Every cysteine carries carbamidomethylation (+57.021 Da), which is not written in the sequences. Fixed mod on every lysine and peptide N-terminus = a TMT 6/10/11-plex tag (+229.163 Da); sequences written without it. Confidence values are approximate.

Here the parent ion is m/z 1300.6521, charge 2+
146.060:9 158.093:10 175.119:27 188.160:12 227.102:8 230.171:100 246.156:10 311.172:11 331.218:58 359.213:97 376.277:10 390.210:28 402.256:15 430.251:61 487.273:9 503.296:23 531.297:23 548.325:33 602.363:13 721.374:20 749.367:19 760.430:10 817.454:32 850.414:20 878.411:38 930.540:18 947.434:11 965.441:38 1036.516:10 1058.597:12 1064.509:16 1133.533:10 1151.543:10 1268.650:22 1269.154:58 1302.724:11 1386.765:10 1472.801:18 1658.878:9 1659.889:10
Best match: EATW[+31.9898]ESVSM[+15.9949]MLQLGGTVIGSAR (moderate); EATW[+31.9898]ESVSMM[+15.9949]LQLGGTVIGSAR (very weak)
Source protein: ATP-dependent 6-phosphofructokinase, muscle type (Pfkm, P47857) | Residues: 67-88 | Neutral mass: 2599.290 Da
Peaks accounted for under the best match: 175.12 -> y1 +R, 246.16 -> y2 +A, 390.21 -> y4 +GS, 503.30 -> y5 +I, 602.36 -> y6 +V, 760.43 -> y8 +GT, 817.45 -> y9 +G, 930.54 -> y10 +L, 1058.60 -> y11 +Q, 1302.72 -> y13 +ML, 359.21 -> b1 +E, 430.25 -> b2 +A, 531.30 -> b3 +T, 749.37 -> b4 +W[+31.9898], 878.41 -> b5 +E, 965.44 -> b6 +S, 1064.51 -> b7 +V, 1151.54 -> b8 +S, 158.09 -> y1-NH3, 1472.80 -> y15-CH4SO, 947.43 -> b6-H2O, 1133.53 -> b8-H2O, 331.22 -> a1, 402.26 -> a2, 721.37 -> a4, 850.41 -> a5, 1036.52 -> a7, 1268.65 -> precursor-CH4SO²⁺, 230.17 -> tag ion, 1269.15 -> precursor-CH4SO²⁺+i

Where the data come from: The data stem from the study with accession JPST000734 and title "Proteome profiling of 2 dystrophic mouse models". organism=Mus musculus. Experimental condition: strain: C57BL/6 background; material: tibialis anterior muscle; health: mixed: healthy and Duchenne muscular dystrophy models; multiplexed genotypes: wild type, mdx, mdx52 (3 mice each); fraction: IEF fraction 47. Digestion of the proteins employed trypsin. Instrument: Q Exactive, HCD.